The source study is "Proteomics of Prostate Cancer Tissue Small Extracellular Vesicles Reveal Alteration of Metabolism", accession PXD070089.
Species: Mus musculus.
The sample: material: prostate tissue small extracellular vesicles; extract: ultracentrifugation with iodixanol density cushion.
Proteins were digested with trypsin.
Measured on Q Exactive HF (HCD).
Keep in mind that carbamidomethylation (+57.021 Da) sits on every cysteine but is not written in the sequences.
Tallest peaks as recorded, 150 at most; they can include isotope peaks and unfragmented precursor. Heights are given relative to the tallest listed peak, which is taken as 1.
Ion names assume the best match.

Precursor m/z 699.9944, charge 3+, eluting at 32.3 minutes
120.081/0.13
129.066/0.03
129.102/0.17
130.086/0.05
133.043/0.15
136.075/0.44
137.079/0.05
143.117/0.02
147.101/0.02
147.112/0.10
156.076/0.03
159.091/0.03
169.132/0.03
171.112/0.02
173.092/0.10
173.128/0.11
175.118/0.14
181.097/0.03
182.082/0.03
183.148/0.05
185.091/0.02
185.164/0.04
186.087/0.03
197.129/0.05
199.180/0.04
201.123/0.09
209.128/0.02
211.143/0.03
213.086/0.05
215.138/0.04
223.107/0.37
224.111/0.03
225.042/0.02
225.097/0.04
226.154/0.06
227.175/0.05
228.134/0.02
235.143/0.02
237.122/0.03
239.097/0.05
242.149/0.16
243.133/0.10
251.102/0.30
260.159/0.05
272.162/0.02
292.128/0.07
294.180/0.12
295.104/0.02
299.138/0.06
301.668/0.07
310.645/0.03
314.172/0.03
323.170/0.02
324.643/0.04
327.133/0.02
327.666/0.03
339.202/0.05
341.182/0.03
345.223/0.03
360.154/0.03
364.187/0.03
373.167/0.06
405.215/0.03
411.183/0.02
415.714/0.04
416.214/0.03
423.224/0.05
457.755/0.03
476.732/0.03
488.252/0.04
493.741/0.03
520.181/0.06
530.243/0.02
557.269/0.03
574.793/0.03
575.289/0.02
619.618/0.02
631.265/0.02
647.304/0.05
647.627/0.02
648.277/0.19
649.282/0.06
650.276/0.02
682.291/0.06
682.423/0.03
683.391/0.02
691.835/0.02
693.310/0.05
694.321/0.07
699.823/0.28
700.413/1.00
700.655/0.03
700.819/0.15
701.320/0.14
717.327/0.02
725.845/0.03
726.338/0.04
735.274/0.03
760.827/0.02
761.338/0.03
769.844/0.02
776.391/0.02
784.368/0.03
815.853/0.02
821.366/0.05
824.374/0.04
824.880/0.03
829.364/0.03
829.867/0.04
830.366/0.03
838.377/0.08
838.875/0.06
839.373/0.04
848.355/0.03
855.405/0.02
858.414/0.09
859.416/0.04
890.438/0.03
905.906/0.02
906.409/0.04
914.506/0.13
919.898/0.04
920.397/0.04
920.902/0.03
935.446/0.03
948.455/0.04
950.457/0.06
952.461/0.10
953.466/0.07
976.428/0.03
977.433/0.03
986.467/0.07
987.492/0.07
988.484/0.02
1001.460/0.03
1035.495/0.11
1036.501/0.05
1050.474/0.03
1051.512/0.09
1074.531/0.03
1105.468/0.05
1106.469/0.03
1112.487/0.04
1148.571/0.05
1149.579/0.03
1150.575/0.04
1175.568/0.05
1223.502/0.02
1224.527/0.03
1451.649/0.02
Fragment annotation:
* 260.159 = y(2)
* 423.224 = y(3)
* 647.304 = y(5)
* 784.368 = y(6)
* 855.405 = y(7)
* 952.461 = y(8)
* 476.732 = y(8)++
* 1112.487 = y(9)
* 725.845 = y(12)++
* 226.154 = b(2)
* 341.182 = b(3)
* 488.252 = b(4)
* 648.277 = b(5)
* 324.643 = b(5)++
* 373.167 = b(6)++
* 858.414 = b(7)
* 986.467 = b(8)
* 493.741 = b(8)++
* 1451.649 = b(12)
* 726.338 = b(12)++
* 769.844 = b(13)++
* 838.377 = b(14)++
* 919.898 = b(15)++
* 242.149 = y(2)-H2O
* 243.133 = y(2)-NH3
* 405.215 = y(3)-H2O
* 935.446 = y(8)-NH3
* 1223.502 = y(10)-NH3
* 976.428 = y(16)-H2O++
* 209.128 = b(2)-NH3
* 323.170 = b(3)-H2O
* 717.327 = b(12)-H2O++
* 760.827 = b(13)-H2O++
* 761.338 = b(13)-NH3++
* 829.364 = b(14)-H2O++
* 829.867 = b(14)-NH3++
* 694.321 = precursor-NH3+++
* 339.202 = int PLQ
* 360.154 = int PDF
* 520.181 = int PDFC
* 530.243 = int PAHSH
* 693.310 = int PAHSHY
* 120.081 = imm(F)
* 133.043 = imm(C(cam))
* 136.075 = imm(Y)
* 137.079 = imm(Y) 13C
* 649.282 = b(5) 13C
* 830.366 = b(14)-NH3++ 13C
* 838.875 = b(14)++ 13C
* 839.373 = b(14)++ 13C2
* 859.416 = b(7) 13C
* 920.397 = b(15)++ 13C
* 920.902 = b(15)++ 13C2
* 953.466 = y(8) 13C
Assignment: KPDFCPLQCPAHSHYQL
Probability correct: 99%
Mods: only the fixed ones
Formula: C93H136N26O26S2
Theoretical neutral mass: 2096.9561 Da
Precursor mass error: +2.5 ppm
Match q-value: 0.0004
Observed mass: 2096.961 Da
Order not shown by the fragments: K1-P2, Q16-L17